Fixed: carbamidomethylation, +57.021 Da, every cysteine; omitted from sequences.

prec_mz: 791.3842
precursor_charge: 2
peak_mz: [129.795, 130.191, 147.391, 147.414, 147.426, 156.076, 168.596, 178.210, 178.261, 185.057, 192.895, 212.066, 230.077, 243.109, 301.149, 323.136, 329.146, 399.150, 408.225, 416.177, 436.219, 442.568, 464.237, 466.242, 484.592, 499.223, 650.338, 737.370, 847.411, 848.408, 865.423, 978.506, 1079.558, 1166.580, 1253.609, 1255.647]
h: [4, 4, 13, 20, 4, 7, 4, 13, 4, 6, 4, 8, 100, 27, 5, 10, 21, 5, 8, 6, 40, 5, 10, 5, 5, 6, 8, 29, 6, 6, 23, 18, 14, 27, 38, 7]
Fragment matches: 212.066 = b2-H2O; 230.077 = b2; 301.149 = a3; 329.146 = b3; 399.150 = b4-NH3; 416.177 = b4; 464.237 = y4; 650.338 = y6; 737.370 = y7; 847.411 = y8-H2O; 848.408 = y8-NH3; 865.423 = y8; 978.506 = y9; 1079.558 = y10; 1166.580 = y11; 1253.609 = y12
Rank 1: DNVSSTIQSSVDTTK (almost certain, 99%)
Modified residues: none
Elemental formula: C63H108N18O29
Calculated mass: 1580.7530 Da
Matched intensity: 62%
Protein: Perilipin-4-like isoform X1 (LOC113502218, A0A7E5WFK9)
Residues: 394-408
Organism: Trichoplusia ni
Order taken from the database: D1-N2, S10-V11, D12-K15

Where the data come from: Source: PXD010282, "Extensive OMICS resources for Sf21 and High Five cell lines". Species in the dataset: Spodoptera frugiperda and Trichoplusia ni. Sample conditions: strain: High Five; material: cells; extract: tryptic peptides, high pH reversed-phase prefractionated; method: MaxQuant Andromeda peak list, HCD FTMS. enzyme=trypsin. The peak lists were processed by MaxQuant, which moves fragments of known charge to their 1+ m/z.